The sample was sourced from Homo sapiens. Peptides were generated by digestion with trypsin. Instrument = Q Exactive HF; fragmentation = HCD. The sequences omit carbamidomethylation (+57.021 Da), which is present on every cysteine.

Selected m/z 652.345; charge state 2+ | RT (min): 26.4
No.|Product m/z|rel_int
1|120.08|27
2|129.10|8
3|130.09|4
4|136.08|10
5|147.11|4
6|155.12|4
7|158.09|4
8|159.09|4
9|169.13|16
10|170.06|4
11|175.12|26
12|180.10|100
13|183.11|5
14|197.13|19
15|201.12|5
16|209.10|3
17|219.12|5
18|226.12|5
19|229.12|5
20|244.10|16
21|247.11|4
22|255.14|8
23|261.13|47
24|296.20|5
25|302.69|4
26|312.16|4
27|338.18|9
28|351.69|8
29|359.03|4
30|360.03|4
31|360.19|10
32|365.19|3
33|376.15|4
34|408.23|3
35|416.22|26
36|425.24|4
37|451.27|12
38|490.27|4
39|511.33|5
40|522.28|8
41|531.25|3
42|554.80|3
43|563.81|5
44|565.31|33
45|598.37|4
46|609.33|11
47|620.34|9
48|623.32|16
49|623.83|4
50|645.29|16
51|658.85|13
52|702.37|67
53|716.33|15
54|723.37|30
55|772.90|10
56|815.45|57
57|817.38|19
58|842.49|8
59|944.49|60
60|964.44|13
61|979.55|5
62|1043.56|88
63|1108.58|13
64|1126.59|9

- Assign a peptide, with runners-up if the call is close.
  LM(+15.99)VELHNLYR - confident, 99%

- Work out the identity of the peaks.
  175.12 y1 +R | 338.18 y2 +Y | 451.27 y3 +L | 565.31 y4 +N | 702.37 y5 +H | 351.69 y5++ | 815.45 y6 +L | 408.23 y6++ | 944.49 y7 +E | 1043.56 y8 +V | 522.28 y8++ | 261.13 b2 +LM(+15.99) | 360.19 b3 +V | 158.09 y1-NH3 | 1126.59 y9-CH4SO | 197.13 b2-CH4SO | 296.20 b3-CH4SO | 425.24 b4-CH4SO | 620.34 p-CH4SO++ | 201.12 internal-VE-CO | 219.12 internal-M(+15.99)V-CO | 229.12 internal-VE | 247.11 internal-M(+15.99)V | 365.19 internal-LHN | 376.15 internal-M(+15.99)VE | 136.08 imm Y